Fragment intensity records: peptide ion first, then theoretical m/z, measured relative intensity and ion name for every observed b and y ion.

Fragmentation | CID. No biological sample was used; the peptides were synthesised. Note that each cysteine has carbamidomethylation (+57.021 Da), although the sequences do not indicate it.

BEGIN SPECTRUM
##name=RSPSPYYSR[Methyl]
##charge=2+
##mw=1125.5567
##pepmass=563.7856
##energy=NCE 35
MZ                RelativeIntensity Annotation
=====================================================
189.1346          16                y1
244.1404          13                b2
263.1426          2                 b5++
276.1666          4                 y2
344.6743          1                 b6++
350.1767          8                 y5++
393.6927          2                 y6++
426.2060          1                 b7++
428.2252          15                b4
439.2299          5                 y3
442.2191          5                 y7++
469.7220          2                 b8++
485.7351          2                 y8++
525.2780          5                 b5
602.2933          4                 y4
688.3413          34                b6
699.3461          29                y5
786.3781          8                 y6
851.4046          34                b7
883.4308          100               y7
938.4366          49                b8
970.4629          72                y8
END SPECTRUM

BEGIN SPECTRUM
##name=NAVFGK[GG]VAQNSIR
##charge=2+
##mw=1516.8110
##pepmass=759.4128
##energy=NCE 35
MZ                RelativeIntensity Annotation
=====================================================
285.1557          28                b3
288.2030          5                 y2
375.2350          16                y3
394.2247          2                 y7++
432.2242          5                 b4
489.2780          35                y4
515.2936          5                 y8++
543.8044          10                y9++
572.2989          1                 b10++
617.3365          100               y5
666.8727          57                y11++
672.3569          4                 b12++
688.3737          66                y6
702.3913          79                y12++
731.3835          42                b6
787.4421          52                y7
830.4519          26                b7
901.4890          16                b8
1029.5800         39                y8
1086.6014         49                y9
1143.5906         19                b10
1230.6226         2                 b11
1233.6698         50                y10
1332.7383         4                 y11
1343.7067         8                 b12
END SPECTRUM

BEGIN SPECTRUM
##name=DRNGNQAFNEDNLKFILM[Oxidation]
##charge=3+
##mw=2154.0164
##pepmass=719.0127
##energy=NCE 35
MZ                RelativeIntensity Annotation
=====================================================
279.1373          17                y2
343.1543          2                 b6++
378.6728          1                 b7++
390.7380          1                 y6++
392.2214          3                 y3
443.1997          4                 b4
452.2070          2                 b8++
505.2730          2                 y8++
509.2285          4                 b9++
539.2898          9                 y4
557.2427          3                 b5
569.7943          5                 y9++
573.7498          10                b10++
626.8157          8                 y10++
631.2632          27                b11++
667.3848          21                y5
685.3012          10                b6
688.2847          22                b12++
700.3500          17                y11++
735.8685          4                 y12++
744.8267          27                b13++
756.3383          8                 b7
780.4688          8                 y6
799.8978          4                 y13++
808.8742          6                 b14++
856.9193          6                 y14++
882.4084          15                b15++
885.4300          2                 y15++
894.5117          7                 y7
903.4067          12                b8
938.9504          100               b16++
942.4515          4                 y16++
995.4925          99                b17++
1009.5387         7                 y8
1017.4497         4                 b9
1020.5020         1                 y17++
1138.5813         3                 y9
1146.4923         2                 b10
1252.6241         3                 y10
1261.5192         4                 b11
1488.6462         3                 b13
END SPECTRUM

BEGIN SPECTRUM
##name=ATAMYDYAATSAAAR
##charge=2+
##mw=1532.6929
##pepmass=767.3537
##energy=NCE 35
MZ                RelativeIntensity Annotation
=====================================================
244.1292          3                 b3
246.1561          7                 y2
317.1932          15                y3
375.1697          9                 b4
388.2303          28                y4
475.2623          58                y5
538.2330          16                b5
576.3100          76                y6
580.2725          3                 y11++
645.7928          8                 y12++
647.3471          100               y7
653.2599          22                b6
681.3113          21                y13++
718.3842          89                y8
731.8352          3                 y14++
816.3232          27                b7
881.4476          58                y9
887.3604          41                b8
958.3975          31                b9
996.4745          100               y10
1059.4452         20                b10
1146.4772         9                 b11
1159.5378         81                y11
1217.5143         6                 b12
1288.5514         11                b13
1290.5784         13                y12
1359.5885         6                 b14
1361.6155         6                 y13
END SPECTRUM